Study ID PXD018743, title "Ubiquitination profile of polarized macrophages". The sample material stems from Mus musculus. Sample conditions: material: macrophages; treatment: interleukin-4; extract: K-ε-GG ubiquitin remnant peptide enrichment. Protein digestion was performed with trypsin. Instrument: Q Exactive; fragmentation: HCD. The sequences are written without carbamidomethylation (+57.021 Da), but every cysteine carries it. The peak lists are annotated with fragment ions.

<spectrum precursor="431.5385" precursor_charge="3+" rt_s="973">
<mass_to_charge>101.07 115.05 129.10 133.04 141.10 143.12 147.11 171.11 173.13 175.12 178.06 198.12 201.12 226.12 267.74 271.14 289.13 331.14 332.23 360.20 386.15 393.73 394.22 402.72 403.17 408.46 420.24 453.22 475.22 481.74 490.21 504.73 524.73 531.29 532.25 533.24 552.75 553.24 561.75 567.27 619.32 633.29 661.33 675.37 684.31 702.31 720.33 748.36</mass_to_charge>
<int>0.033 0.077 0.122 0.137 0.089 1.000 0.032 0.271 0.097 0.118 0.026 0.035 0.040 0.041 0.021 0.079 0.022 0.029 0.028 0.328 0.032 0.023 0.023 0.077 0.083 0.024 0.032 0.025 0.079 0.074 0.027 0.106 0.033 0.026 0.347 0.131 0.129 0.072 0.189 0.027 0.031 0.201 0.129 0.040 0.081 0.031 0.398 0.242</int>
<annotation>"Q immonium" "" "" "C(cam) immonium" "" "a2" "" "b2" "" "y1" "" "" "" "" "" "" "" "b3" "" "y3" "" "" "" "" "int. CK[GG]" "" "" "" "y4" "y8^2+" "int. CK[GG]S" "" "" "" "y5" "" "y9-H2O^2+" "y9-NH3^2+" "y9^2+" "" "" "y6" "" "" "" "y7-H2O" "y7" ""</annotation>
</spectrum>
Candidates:
* AVCK[GG]STGDGQR (high)
Modifications: a diglycine remnant of ubiquitin on K4; Molecular formula: C49H85N19O20S; Bonds covered: 8 of 10; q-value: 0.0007; Protein match: Stabilin-1 (Stab1, Q8R4Y4); Position in protein: 1556-1566; Species: Mus musculus; Specificity: one end was not made by the enzyme